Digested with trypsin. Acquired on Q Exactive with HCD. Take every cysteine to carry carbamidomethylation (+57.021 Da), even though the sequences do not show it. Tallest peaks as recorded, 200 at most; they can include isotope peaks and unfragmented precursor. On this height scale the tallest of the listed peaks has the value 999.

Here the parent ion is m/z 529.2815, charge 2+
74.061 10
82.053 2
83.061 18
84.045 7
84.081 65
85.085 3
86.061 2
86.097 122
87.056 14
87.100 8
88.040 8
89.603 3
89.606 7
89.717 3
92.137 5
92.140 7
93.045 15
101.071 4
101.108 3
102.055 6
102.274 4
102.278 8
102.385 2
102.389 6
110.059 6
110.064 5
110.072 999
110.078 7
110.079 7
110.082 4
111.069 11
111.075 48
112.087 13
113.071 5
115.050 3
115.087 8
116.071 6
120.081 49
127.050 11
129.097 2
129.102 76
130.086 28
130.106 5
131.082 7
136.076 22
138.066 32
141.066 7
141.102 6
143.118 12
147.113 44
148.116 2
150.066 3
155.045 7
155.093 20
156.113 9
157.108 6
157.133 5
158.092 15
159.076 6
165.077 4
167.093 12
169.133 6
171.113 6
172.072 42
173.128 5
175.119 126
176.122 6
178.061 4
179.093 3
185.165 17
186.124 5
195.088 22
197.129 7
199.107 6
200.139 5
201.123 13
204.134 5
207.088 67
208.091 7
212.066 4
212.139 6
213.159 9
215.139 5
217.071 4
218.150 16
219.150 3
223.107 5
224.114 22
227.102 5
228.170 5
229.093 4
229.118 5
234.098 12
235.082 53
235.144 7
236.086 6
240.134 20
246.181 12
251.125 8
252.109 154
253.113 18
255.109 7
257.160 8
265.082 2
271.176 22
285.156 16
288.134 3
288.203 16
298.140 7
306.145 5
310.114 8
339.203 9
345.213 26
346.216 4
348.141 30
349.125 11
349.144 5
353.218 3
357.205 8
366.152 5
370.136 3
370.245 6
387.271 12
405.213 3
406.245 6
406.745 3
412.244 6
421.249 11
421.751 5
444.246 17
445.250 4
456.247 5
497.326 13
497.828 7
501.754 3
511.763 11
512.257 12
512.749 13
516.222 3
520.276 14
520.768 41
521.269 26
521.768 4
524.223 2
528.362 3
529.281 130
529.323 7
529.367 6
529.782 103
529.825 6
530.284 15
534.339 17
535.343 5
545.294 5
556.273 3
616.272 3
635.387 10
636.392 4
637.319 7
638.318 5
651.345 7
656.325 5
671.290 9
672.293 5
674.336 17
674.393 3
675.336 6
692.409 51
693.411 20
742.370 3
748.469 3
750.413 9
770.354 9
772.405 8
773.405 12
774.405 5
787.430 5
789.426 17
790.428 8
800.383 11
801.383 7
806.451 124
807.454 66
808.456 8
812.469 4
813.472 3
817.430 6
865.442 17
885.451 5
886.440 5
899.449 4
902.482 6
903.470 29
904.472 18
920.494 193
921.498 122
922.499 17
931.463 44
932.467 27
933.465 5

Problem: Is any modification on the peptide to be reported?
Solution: Negative.

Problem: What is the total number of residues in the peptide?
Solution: Number of residues: 9.

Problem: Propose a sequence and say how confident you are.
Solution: HNNGTFVLR [confident]

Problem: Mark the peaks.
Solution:
* 110.072 = imm. H
* 920.494 = y8
* 252.109 = b2
* 529.281 = p++
* 175.119 = y1
* 806.451 = y7
* 921.498 = y8 isotope
* 86.097 = imm. L/I
* 529.782 = p++ isotope
* 807.454 = y7 isotope
* 235.082 = b2-NH3
* 692.409 = y6
* 120.081 = imm. F
* 172.072 = int(NG)
* 520.768 = p-NH3++
* 348.141 = b3-H2O
* 903.470 = y8-NH3
* 521.269 = p-NH3++ isotope
* 271.176 = y2-NH3
* 224.114 = a2
* 693.411 = y6 isotope
* 253.113 = b2 isotope
* 904.472 = y8-NH3 isotope
* 922.499 = y8 2nd isotope
* 534.339 = y4
* 789.426 = y7-NH3
* 185.165 = int(VL-CO)
* 288.203 = y2
* 530.284 = p++ 2nd isotope
* 158.092 = y1-NH3
* 87.056 = imm. N
* 520.276 = p-H2O++
* 112.087 = imm. R-NH3
* 234.098 = b2-H2O
* 387.271 = y3
* 349.125 = b3-NH3
* 74.061 = imm. T
* 635.387 = y5
* 213.159 = int(VL)
* 770.354 = b7
* 671.290 = b6
* 87.100 = imm. L/I isotope
* 790.428 = y7-NH3 isotope
* 808.456 = y7 2nd isotope
* 131.082 = int(GT-CO)
* 141.066 = int(GT-H2O)
* 176.122 = y1 isotope
* 902.482 = y8-H2O
* 236.086 = b2-NH3 isotope
* 157.108 = y1-H2O
* 159.076 = int(GT)
* 370.245 = y3-NH3
* 349.144 = b3-H2O isotope
* 366.152 = b3
* 535.343 = y4 isotope
* 672.293 = b6 isotope
* 306.145 = int(GTF)
* 229.093 = int(NN)
* 636.392 = y5 isotope
* 521.768 = p-NH3++ 2nd isotope
* 405.213 = int(GTFV)
* 288.134 = int(GTF-H2O)
* 674.393 = y6-H2O
* 524.223 = b5

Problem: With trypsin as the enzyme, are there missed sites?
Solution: It has none.